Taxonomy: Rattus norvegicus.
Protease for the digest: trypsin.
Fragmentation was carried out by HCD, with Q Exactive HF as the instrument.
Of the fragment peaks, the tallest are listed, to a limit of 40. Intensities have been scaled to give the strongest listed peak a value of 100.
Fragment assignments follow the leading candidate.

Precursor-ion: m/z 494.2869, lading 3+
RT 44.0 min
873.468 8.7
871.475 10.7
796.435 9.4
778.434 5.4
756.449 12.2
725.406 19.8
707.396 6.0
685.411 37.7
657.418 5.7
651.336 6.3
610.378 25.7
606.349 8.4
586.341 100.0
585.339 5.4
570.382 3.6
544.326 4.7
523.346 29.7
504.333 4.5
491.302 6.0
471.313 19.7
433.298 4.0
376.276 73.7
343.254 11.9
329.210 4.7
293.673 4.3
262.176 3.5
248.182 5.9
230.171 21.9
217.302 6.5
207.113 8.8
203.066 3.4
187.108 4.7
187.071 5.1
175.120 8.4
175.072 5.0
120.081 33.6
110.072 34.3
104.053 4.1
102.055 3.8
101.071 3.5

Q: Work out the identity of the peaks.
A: y1 +K[TMT6plex] (376.276) | y2 +F (523.346) | y2(2+) (262.176) | y3 +S (610.378) | y4 +D (725.406) | y5 +A (796.435) | b1 +[TMT6plex]-L (343.254) | b2 +Q (471.313) | b3 +D (586.341) | b4 +V (685.411) | b5 +A (756.449) | b6 +D (871.475) | y4-H2O (707.396) | y5-H2O (778.434) | a4 (657.418) | DS-CO internal (175.072) | AD internal (187.071) | DS internal (203.066) | imm Q (101.071) | imm F (120.081) | whole tag (230.171)

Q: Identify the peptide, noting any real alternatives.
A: [TMT6plex]-LQDVADSFK[TMT6plex] (confident, 99%)

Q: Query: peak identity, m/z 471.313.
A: What appears at m/z 471.313 is b2, namely the first 2 residues (LQ), charge 1+.

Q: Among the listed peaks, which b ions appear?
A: b1, b2, b3, b4, b5 and b6.

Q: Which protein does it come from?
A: E3 SUMO-protein ligase RanBP2 (Ranbp2, A0A8I5YC36), residues 2300 to 2308.

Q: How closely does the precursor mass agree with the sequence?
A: The calculated value is m/z 494.2852, and the resulting error is +3.4 ppm.